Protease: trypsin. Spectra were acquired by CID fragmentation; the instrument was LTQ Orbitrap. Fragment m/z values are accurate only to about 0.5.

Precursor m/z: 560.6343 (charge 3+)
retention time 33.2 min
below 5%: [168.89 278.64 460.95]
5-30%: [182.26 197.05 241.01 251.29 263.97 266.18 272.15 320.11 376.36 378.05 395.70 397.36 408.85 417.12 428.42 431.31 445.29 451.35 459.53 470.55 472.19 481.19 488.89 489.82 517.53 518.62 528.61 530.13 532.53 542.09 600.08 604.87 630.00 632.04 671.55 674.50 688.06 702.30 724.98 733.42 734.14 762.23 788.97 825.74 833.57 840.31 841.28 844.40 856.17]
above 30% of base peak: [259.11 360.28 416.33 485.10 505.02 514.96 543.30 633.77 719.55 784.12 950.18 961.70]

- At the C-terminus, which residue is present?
  It is lysine (K).

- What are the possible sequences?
  - LTSLGFDKVPIC(cam)MAK (confident)

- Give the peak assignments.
  y6(2+) (360.28), y11(2+) (633.77), y6 (719.55), b9 (961.70), y14(2+) (784.12), y13(2+) (733.42), y10(2+) (604.87), b4-H2O (397.36), b10(2+) (530.13)

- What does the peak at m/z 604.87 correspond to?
  Assignment for m/z 604.87: y10(2+), i.e. the last 10 residues (FDKVPICMAK), charge 2+.

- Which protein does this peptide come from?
  Formate--tetrahydrofolate ligase (fhs, A0ABY6HCB1, Acetobacterium wieringae), residues 476 to 490; it is shared, with other genes numbering 3.